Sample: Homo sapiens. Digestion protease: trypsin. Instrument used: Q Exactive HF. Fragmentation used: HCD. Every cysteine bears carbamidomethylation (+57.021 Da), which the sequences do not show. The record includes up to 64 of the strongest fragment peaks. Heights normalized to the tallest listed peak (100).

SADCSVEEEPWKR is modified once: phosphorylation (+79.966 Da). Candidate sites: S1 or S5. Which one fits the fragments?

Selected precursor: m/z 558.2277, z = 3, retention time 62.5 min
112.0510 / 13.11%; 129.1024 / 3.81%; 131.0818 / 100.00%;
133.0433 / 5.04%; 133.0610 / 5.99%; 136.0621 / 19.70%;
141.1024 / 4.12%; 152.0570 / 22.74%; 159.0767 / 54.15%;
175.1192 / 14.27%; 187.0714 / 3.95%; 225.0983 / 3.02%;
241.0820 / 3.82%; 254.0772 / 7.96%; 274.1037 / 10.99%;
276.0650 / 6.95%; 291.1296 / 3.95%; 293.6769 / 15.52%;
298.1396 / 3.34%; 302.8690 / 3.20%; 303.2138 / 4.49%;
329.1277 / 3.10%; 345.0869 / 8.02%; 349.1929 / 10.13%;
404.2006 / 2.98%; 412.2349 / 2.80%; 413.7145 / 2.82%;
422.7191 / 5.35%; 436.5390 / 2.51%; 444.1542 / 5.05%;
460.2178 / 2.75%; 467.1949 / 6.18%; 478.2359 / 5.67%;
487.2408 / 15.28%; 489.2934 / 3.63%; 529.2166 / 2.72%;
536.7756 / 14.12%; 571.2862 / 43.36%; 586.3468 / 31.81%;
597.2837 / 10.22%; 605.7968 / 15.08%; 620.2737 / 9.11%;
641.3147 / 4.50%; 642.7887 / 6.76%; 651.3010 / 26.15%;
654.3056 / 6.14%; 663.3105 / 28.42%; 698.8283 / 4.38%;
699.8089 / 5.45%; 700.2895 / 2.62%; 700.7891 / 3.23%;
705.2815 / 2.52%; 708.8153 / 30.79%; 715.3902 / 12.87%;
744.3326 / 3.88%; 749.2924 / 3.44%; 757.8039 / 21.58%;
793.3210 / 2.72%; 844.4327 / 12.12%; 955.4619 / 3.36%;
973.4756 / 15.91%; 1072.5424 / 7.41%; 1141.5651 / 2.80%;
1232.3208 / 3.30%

b2 at 159.0767, b3 at 274.1037 and y11++ at 757.8039 can be matched with the modification on S5, but not with it on S1. The answer is S5, corresponding to SADCS(+79.97)VEEEPWKR.

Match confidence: confident, 99%
Annotated peaks:
a2	131.0818
imm. C(cam)	133.0433
b2	159.0767
y1	175.1192
AD internal	187.0714
b3	274.1037
DC internal	276.0650
y4++	293.6769
y2	303.2138
y5-H2O++	349.1929
PWK internal	412.2349
y6-H2O++	413.7145
y6++	422.7191
y10+++	467.1949
y7-H2O++	478.2359
y7++	487.2408
y3	489.2934
y12+++	529.2166
y8++	536.7756
y9-H3PO4++	571.2862
y4	586.3468
y9++	620.2737
y10-H3PO4++	651.3010
y10++	700.2895
b12-H3PO4++	700.7891
y11-H3PO4++	708.8153
y5	715.3902
y12-H3PO4++	744.3326
y11-NH3++	749.2924
y11++	757.8039
y12++	793.3210
y6	844.4327
y7-H2O	955.4619
y7	973.4756
y8	1072.5424
y9-H3PO4	1141.5651